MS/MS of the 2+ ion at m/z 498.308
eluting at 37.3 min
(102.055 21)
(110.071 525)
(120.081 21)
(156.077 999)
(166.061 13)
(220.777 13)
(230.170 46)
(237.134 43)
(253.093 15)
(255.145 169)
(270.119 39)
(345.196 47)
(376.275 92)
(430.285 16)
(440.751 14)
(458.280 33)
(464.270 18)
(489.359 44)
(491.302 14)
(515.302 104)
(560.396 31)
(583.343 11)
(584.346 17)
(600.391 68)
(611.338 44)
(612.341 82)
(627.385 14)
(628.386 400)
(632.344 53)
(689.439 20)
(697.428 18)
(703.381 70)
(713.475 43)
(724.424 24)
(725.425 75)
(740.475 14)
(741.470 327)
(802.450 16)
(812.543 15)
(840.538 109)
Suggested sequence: [TMT6plex]-DIGLIVH
Estimated probability: 99%
Competing matches: none found
Modified residues: a TMT 6/10/11-plex tag on the N-terminus
Formula: C43[13C]4H79N10[15N]O12
Bonds covered: 6 of 6
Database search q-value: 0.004
Source protein: 2-amino-3,7-dideoxy-D-threo-hept-6-ulosonate synthase (DQK91_05055, A0A6P1ZNY8)
Organism: Oceanidesulfovibrio marinus
Precursor neutral mass: 994.601 Da
Termini: one end was not made by the enzyme
Order not fixed by the main ion series: none
What each peak is: [(156.077, "y1"), (255.145, "y2"), (345.196, "b1"), (458.280, "b2"), (515.302, "b3"), (628.386, "b4"), (741.470, "b5"), (840.538, "b6"), (237.134, "y2-H2O"), (430.285, "a2"), (600.391, "a4"), (713.475, "a5"), (812.543, "a6"), (110.071, "imm. H"), (230.170, "intact tag")]

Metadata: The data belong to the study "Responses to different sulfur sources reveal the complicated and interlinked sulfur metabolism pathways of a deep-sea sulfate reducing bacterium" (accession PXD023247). Organism: Oceanidesulfovibrio marinus. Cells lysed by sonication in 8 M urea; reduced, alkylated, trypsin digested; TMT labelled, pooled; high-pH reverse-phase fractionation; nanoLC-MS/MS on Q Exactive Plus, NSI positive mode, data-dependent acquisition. Sample details: run type: fraction series; strain: CS1; material: cells. The enzyme used for digestion was trypsin. MS2 spectra: HCD, acquired on Q Exactive Plus.